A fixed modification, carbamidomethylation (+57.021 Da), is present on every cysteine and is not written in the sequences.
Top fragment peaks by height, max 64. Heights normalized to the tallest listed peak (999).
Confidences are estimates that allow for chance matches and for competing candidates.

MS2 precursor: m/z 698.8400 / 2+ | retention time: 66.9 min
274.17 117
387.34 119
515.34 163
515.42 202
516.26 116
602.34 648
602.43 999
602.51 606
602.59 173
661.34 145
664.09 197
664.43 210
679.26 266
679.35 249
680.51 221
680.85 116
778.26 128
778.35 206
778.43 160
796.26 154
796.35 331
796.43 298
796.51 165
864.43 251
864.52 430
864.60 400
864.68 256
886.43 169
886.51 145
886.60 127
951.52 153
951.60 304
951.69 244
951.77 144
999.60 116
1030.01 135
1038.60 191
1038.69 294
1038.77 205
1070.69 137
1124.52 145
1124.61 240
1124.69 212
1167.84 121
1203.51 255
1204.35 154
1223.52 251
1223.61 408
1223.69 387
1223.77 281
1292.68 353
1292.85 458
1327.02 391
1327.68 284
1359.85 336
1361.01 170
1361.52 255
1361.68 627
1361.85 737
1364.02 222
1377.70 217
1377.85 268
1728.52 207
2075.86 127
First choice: DNESSYVSQLVR - fairly high, 90%
Molecular formula: C58H93N17O23
Calculated monoisotopic mass: 1395.6630 Da
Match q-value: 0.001
Measured neutral mass: 1395.665 Da
Termini: one end was not made by the enzyme
Identified fragments: {"274.17": "y(2)", "387.34": "y(3)", "515.42": "y(4)", "602.43": "y(5)", "679.26": "b(6)-NH3", "778.35": "b(7)-NH3", "864.52": "y(7)", "951.60": "y(8)", "1038.69": "y(9)", "1167.84": "y(10)"}

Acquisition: Species listed for the study: Mycoplasmoides genitalium G37 and Mycoplasma mycoides subsp. capri str. GM12. Sample conditions: strain: JCVI-Syn3A; material: membrane-enriched cell fraction; genotype: synthetic minimal genome; medium: SP4 medium with 3 mg/mL maltose; time: stationary phase; extract: trypsin/Lys-C digest, C18 cleanup. Protein cleavage by trypsin. Measured on LTQ Orbitrap Velos Pro. MS2 resolution: low (0.5 m/z tolerance).